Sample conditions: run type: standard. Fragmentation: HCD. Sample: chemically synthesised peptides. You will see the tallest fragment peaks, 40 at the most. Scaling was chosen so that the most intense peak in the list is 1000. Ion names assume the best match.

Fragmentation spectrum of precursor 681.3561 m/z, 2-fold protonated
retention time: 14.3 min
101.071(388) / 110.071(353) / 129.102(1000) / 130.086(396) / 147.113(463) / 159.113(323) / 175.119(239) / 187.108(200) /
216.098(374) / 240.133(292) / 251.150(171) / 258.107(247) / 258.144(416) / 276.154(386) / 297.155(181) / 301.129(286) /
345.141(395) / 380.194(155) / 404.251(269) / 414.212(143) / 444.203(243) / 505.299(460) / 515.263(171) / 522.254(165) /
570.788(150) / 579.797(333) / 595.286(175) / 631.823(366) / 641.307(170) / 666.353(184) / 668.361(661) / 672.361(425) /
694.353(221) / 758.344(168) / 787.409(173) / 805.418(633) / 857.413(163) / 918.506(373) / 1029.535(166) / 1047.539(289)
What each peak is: 147.113 [y1], 276.154 [y2], 404.251 [y3], 505.299 [y4], 668.361 [y5], 805.418 [y6], 918.506 [y7], 1047.539 [y8], 631.823 [y10^2], 187.108 [b2], 444.203 [b4], 694.353 [b6], 857.413 [b7], 129.102 [y1-H2O], 130.086 [y1-NH3], 258.144 [y2-H2O], 787.409 [y6-H2O], 1029.535 [y8-H2O], 579.797 [y9-NH3^2], 297.155 [b3-H2O], 159.113 [a2], 666.353 [a6], 216.098 [internal-SQ], 251.150 [internal-LH], 258.107 [internal-QE], 301.129 [internal-HY], 345.141 [internal-SQE], 380.194 [internal-ELH], 414.212 [internal-LHY], 515.263 [internal-LHYT], 522.254 [internal-YTKE], 101.071 [imm(Q)], 110.071 [imm(H)]
Likeliest peptide: VSQELHYTKEK
Certainty: 99%
PTMs: none
Calculated monoisotopic mass: 1360.6987 Da
Error: -0.8 ppm
Matched intensity: 87%
Bonds covered: 10 of 10
Stretches of unproven order: none